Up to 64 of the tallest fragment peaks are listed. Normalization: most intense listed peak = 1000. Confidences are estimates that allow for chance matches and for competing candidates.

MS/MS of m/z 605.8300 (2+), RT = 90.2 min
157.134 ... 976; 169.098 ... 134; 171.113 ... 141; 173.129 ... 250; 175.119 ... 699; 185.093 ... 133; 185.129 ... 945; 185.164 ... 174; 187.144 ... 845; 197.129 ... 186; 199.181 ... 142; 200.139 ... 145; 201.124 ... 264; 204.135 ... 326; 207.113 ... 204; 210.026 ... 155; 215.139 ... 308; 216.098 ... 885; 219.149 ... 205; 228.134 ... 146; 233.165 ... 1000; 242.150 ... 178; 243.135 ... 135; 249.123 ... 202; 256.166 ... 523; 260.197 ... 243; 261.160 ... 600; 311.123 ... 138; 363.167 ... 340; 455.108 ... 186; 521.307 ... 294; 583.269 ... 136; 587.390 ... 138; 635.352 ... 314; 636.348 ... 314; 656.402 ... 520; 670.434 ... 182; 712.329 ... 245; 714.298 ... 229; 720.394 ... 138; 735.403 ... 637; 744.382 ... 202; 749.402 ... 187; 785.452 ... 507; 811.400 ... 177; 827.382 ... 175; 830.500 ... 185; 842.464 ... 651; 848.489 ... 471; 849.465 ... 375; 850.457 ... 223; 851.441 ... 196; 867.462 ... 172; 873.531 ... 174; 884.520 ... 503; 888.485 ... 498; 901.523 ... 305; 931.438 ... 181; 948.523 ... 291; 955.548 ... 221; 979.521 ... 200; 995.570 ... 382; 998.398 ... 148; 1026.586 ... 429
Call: TNFIVDVPVGK plus a sodium ion in place of a proton (+21.982 Da), site not determined, 90%
Assignments:
mz,ion
204.135,y2 +GK
735.403,y7
848.489,y8 +I
216.098,b2 +TN
363.167,b3 +F
712.329,b6 +IVD[Cation:Na]
811.400,b7 +V

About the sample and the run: Digest: trypsin. Analysis was carried out on Q Exactive.